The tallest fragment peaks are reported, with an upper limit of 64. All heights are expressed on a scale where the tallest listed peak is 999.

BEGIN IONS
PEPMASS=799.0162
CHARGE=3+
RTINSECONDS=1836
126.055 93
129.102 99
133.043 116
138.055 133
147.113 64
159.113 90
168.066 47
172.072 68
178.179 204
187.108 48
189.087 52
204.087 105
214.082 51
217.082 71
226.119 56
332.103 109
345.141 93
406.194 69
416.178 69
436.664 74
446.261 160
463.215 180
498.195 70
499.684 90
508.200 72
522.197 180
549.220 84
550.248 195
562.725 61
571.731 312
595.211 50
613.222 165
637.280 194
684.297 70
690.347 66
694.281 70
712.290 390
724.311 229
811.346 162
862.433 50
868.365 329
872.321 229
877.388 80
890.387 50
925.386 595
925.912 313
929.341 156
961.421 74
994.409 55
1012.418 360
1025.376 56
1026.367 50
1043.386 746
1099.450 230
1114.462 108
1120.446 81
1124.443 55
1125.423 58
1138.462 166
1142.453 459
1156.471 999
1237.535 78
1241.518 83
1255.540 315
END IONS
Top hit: SEQAEPPAAADTHEAGDQNEAEK
Estimated confidence: highly likely, 90%
Lower-ranked matches: none close
Mods: none
Mass error: +2.5 ppm
Intensity explained: 9%
Neutral mass: 2394.027 Da
Labelled peaks: 129.10 y1-H2O, 147.11 y1, 189.09 a2, 217.08 b2, 345.14 b3, 416.18 b4, 877.39 y17++, 890.39 y8, 925.91 y18++, 961.42 y9
Another precursor seems to contribute: GSDHTDVC[Carbamidomethyl]GNVVGSSGGSSSSGGSDK (3+), giving 406.19 y4, 463.22 y5, 498.20 b5, 550.25 y6, 613.22 b6, 637.28 y7, 712.29 b7, 724.31 y8, 811.35 y9, 868.37 y10, 872.32 b8, 925.39 y11, 929.34 b9, 1012.42 y12, 1043.39 b10, 1099.45 y13, 1142.45 b11, 1156.47 y14, 1241.52 b12, 1255.54 y15

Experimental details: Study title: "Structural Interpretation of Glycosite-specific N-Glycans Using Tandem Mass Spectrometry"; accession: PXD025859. Digestion protease: trypsin. Run on Orbitrap Fusion Lumos, fragmented with HCD.